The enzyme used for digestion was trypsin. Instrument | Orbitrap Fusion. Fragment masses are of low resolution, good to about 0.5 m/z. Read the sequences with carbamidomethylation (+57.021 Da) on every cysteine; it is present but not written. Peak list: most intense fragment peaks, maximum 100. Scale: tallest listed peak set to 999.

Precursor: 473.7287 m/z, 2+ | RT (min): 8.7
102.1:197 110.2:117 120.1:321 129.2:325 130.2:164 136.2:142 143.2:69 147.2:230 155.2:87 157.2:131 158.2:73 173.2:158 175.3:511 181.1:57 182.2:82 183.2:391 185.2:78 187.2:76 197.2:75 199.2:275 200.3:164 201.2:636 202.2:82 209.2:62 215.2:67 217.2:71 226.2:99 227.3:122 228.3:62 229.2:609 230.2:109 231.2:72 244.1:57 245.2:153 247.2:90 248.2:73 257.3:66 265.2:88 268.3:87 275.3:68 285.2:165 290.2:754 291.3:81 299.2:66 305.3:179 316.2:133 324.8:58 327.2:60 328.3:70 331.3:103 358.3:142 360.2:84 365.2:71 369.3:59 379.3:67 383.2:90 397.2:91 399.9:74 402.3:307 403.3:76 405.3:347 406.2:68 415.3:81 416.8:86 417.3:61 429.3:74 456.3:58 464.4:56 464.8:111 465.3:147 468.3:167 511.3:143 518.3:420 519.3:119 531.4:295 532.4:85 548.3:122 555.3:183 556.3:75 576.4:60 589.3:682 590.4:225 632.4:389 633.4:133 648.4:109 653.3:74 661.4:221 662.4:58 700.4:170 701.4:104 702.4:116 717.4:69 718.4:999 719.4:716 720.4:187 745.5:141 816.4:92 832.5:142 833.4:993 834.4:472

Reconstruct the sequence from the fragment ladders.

A neutral mass of 945.443 Da follows from the precursor at m/z 473.7287 with charge 2+.

y ladder (C-terminus first), start = water + proton (19.018):
y1 175.3: +156.3 = R
y2 290.2: +114.9 = D
y3 405.3: +115.1 = D
y4 518.3: +113.0 = L/I
y5 589.3: +71.0 = A
y6 718.4: +129.1 = E
y7 833.4: +115.0 = D
Step from the last y ion to MH+: 113.1 = L/I

The b series is read from the N-terminus and starts from a proton (1.007):
b2 229.2: +228.2 = possibly D + L/I, or E + V, or M + P, or N + N (order not shown)
b3 358.3: +129.1 = E
b4 429.3: +71.0 = A

The spectrum is assigned to LDEALDDR, calculated mass 945.440 Da. Telling L from I takes more than these masses.

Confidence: 99%
Peak identities: 175.3 -> y1+ | 290.2 -> y2+ | 405.3 -> y3+ | 518.3 -> y4+ | 589.3 -> y5+ | 718.4 -> y6+ | 833.4 -> y7+ | 417.3 -> y7++ | 229.2 -> b2+ | 358.3 -> b3+ | 429.3 -> b4+ | 157.2 -> y1-H2O+ | 700.4 -> y6-H2O+ | 816.4 -> y7-NH3+ | 201.2 -> a2+ | 464.8 -> precursor-H2O++ | 406.2 -> y3+ iso1 | 519.3 -> y4+ iso1 | 590.4 -> y5+ iso1 | 834.4 -> y7+ iso1